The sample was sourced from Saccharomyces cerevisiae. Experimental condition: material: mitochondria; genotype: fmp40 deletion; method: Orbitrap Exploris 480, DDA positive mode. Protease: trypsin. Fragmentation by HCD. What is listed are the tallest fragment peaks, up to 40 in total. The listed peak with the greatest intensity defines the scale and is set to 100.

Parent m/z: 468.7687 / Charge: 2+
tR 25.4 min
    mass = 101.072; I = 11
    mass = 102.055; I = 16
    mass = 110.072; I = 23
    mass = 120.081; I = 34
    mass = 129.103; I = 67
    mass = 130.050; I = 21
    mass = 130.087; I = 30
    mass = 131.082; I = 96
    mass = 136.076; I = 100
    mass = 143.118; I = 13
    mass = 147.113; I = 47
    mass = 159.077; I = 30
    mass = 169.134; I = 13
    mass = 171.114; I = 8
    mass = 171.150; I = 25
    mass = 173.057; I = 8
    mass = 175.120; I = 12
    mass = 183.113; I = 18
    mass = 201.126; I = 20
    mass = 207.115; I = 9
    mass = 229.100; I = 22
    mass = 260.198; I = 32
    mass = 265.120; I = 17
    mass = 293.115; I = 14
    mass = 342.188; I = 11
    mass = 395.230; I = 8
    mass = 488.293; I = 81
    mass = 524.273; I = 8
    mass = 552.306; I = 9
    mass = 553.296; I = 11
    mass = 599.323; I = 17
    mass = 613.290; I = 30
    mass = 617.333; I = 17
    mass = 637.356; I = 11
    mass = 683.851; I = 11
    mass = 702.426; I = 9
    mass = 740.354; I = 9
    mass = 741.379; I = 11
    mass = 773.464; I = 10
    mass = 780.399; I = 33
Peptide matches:
1. VAM[+15.9949]M[+15.9949]LVLK (90%)
PTMs: oxidation on M3 and oxidation on M4
Molecular formula: C41H77N9O11S2
Calculated monoisotopic mass: 935.5184 Da
Protein match: Probable alcohol acetyltransferase (IMO32, P53219)
Location: 157-164
Protein's organism: Saccharomyces cerevisiae
Measured neutral mass: 935.523 Da
Residues the ladder does not order: V1-A2, M3-V6
Annotation: y_1-H2O 129.103 | y_1-NH3 130.087 | a_2 143.118 | y_1 147.113 | b_2 171.114 | y_2 260.198 | y_6-CH4SO 702.426 | y_7-CH4SO 773.464